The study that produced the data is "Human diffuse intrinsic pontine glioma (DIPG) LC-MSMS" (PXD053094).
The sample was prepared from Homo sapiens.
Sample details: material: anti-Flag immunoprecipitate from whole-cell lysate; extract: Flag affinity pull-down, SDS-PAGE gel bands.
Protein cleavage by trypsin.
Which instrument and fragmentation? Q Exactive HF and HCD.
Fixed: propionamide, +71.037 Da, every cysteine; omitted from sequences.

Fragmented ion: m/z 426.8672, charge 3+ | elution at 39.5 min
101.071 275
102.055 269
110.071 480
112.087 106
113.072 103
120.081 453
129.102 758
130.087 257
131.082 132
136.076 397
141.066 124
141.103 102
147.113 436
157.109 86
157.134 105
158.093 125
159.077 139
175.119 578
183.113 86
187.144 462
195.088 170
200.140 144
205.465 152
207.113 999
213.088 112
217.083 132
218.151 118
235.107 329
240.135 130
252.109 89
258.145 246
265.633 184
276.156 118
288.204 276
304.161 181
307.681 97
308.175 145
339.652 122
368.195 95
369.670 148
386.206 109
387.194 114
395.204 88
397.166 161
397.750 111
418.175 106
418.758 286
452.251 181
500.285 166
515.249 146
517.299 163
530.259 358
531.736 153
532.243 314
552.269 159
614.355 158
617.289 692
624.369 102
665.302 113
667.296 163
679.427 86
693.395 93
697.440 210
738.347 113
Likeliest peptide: KEQEPDFEEK
Confidence in the match: high
Alternatives: nothing close
Modifications: none
Theoretical neutral mass: 1277.5776 Da
Precursor error: +1.7 ppm
Share of listed intensity explained: 27%
Cleavages seen: 7 of 9
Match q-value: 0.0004
Protein's organism: Homo sapiens
Residues whose order the peaks leave open: K1-E2, F7-E8
Peak annotations:
m/z 101.071: immonium Q
m/z 102.055: immonium E
m/z 120.081: immonium F
m/z 129.102: y1-H2O
m/z 130.087: y1-NH3
m/z 147.113: y1
m/z 240.135: b2-H2O
m/z 258.145: b2
m/z 276.156: y2
m/z 368.195: b3-H2O
m/z 386.206: b3
m/z 387.194: y3-H2O
m/z 515.249: b4
m/z 552.269: y4
m/z 667.296: y5